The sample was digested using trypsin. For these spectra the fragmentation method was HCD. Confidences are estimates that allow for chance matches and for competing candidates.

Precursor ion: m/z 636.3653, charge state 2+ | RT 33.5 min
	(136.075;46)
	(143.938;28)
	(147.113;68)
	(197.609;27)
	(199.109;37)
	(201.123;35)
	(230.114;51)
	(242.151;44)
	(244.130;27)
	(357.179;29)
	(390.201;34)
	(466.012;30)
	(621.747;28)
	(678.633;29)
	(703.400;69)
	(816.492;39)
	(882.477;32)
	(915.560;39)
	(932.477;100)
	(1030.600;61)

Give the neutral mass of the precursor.
1270.716 Da, from (m/z − 1.00728) × 2.

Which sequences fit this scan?
- LQDVISLINEK (0.99)

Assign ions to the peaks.
703.400 -> y6 | 147.113 -> y1 | 1030.600 -> y9 | 242.151 -> b2 | 915.560 -> y8 | 816.492 -> y7 | 390.201 -> y3 | 357.179 -> b3

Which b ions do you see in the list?
b2 and b3.

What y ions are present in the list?
y1, y3, y6, y7, y8 and y9.

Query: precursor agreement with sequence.
Compared with the calculated m/z (636.3639), the error amounts to +2.2 ppm.

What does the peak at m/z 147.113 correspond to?
The peak at m/z 147.113 is y1: the last residue (K), charge 1+.